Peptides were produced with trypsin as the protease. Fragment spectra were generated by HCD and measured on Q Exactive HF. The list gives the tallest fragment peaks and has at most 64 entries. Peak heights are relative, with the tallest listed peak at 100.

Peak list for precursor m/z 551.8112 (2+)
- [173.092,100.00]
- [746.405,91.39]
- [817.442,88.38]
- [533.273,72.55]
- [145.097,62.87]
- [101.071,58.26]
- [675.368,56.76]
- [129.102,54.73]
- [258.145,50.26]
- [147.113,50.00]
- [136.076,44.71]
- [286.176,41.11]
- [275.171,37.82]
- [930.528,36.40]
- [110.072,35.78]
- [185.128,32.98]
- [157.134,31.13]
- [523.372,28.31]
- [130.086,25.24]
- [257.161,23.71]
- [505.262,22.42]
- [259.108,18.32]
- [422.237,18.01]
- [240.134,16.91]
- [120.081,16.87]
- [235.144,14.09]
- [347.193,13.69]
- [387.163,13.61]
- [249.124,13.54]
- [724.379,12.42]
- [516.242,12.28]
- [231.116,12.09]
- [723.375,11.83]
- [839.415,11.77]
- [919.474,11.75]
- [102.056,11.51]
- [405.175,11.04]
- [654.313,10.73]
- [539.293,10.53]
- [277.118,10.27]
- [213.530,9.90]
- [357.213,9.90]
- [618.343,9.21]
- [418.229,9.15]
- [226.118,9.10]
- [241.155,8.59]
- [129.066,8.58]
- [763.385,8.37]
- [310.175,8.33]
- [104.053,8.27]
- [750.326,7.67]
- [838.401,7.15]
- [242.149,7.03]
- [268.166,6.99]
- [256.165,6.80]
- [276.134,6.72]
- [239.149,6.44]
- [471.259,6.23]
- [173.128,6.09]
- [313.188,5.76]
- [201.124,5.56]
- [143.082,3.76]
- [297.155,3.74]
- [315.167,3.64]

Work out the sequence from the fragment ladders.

Precursor m/z 551.8112, charge 2+, neutral mass 1101.608 Da.

y ladder (C-terminus first), start = water + proton (19.018):
y1 147.113: +128.095 = K
y3 347.193: +200.080 = a mass that would fit A + E, or C + P
y4 418.229: +71.036 = A
y5 505.262: +87.033 = S
y6 618.343: +113.081 = L/I
y7 675.368: +57.025 = G
y8 746.405: +71.037 = A
y9 817.442: +71.037 = A
y10 930.528: +113.086 = L/I
Going from the last y ion to the whole peptide (MH+): 172.09 = a mass that would fit A + T

b series from the N-terminal end, starting value H+ (1.007):
b2 173.092: +172.085 = a mass that would fit A + T
b3 286.176: +113.084 = L/I
b4 357.213: +71.037 = A

From these steps alone: {172.085}LAAGLSA{200.080}K. Leu and Ile weigh the same, so both are written L.

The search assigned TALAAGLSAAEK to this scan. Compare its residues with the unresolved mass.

172.085 Da is TA, whose residues add up to 172.085.
200.080 Da is AE, whose residues add up to 200.080.
The whole peptide comes to 1101.603 Da, against 1101.608 measured.

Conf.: firm
Fragment annotation: 147.113: y1, 347.193: y3, 418.229: y4, 505.262: y5, 618.343: y6, 675.368: y7, 746.405: y8, 817.442: y9, 930.528: y10, 173.092: b2, 286.176: b3, 357.213: b4, 129.102: y1-18, 130.086: y1-17, 258.145: y2-18, 268.166: b3-18, 145.097: a2, 101.071: internal-AG-28, 129.066: internal-AG, 143.082: internal-AA, 157.134: internal-AL-28, 173.128: internal-LS-28, 185.128: internal-AL, 201.124: internal-LS, 242.149: internal-AGL, 256.165: internal-ALA, 313.188: internal-LAAG, 102.056: immonium E